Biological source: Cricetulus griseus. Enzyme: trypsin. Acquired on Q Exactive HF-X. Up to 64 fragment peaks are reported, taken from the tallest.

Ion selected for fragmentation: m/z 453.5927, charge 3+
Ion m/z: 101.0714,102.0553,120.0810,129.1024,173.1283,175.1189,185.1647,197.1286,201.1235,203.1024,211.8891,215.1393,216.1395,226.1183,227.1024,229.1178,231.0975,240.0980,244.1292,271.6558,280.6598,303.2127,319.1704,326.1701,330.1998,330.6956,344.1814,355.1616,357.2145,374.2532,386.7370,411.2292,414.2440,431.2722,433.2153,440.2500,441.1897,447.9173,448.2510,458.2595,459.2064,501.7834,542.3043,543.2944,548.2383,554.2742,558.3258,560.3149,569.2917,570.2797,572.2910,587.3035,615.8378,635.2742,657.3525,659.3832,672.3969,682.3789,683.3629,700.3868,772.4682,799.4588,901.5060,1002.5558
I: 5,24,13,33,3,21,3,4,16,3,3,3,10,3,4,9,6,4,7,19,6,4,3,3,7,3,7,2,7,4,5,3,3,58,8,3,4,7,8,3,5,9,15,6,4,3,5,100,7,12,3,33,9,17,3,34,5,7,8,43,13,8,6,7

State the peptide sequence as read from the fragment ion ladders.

The 3+ precursor at m/z 453.5927 corresponds to a neutral mass of 1357.756 Da.

From a start of water plus a proton (19.018), the y ions read from the C-terminal end:
y1 175.1189: +156.1011 = R
y2 303.2127: +128.0938 = K
y3 374.2532: +71.0405 = A
y4 431.2722: +57.0190 = G
y5 560.3149: +129.0427 = E
y6 659.3832: +99.0683 = V
y7 772.4682: +113.0850 = L/I
y8 901.5060: +129.0378 = E
y9 1002.5558: +101.0498 = T
What is left from the last y ion to MH+: 356.21 = a stretch of undetermined residues

The b ladder begins at 1.007 (a proton) and is read from the N-terminus:
b2 244.1292: +243.1219 = perhaps D + K, or R + S (order unknown)
b3 357.2145: +113.0853 = L/I
b4 458.2595: +101.0450 = T
b5 587.3035: +129.0440 = E
b6 700.3868: +113.0833 = L/I
b7 799.4588: +99.0720 = V

From these steps alone: (243.1219 Da)LTELVEGAKR. Mass does not tell L from I, so L stands for either.

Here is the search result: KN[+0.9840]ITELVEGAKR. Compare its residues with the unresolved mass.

243.1219: KN[+0.9840], 243.122 by calculation
Total: 1357.757 Da calculated, 1357.756 Da from the precursor.

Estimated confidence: 99%
What each peak is:
| m/z | ion |
|---|---|
| 102.0553 | E immonium |
| 175.1189 | y1 |
| 197.1286 | int IT-H2O |
| 201.1235 | int N[+0.9840]I-CO |
| 203.1024 | int TE-CO |
| 215.1393 | int IT |
| 216.1395 | y4²⁺ |
| 226.1183 | b2-H2O |
| 227.1024 | b2-NH3 |
| 229.1178 | int N[+0.9840]I |
| 231.0975 | int TE |
| 244.1292 | b2 |
| 271.6558 | y5-H2O²⁺ |
| 280.6598 | y5²⁺ |
| 303.2127 | y2 |
| 326.1701 | int ITE-H2O |
| 344.1814 | int ITE |
| 357.2145 | b3 |
| 374.2532 | y3 |
| 386.7370 | y7²⁺ |
| 414.2440 | y4-NH3 |
| 431.2722 | y4 |
| 440.2500 | b4-H2O |
| 447.9173 | p-NH3³⁺ |
| 448.2510 | p-NH3³⁺ 13C |
| 458.2595 | b4 |
| 459.2064 | int N[+0.9840]ITE |
| 501.7834 | y9²⁺ |
| 542.3043 | y5-H2O |
| 558.3258 | y10²⁺ |
| 560.3149 | y5 |
| 569.2917 | b5-H2O |
| 570.2797 | b5-NH3 |
| 587.3035 | b5 |
| 615.8378 | y11²⁺ |
| 659.3832 | y6 |
| 672.3969 | a6 |
| 682.3789 | b6-H2O |
| 683.3629 | b6-NH3 |
| 700.3868 | b6 |
| 772.4682 | y7 |
| 799.4588 | b7 |
| 901.5060 | y8 |
| 1002.5558 | y9 |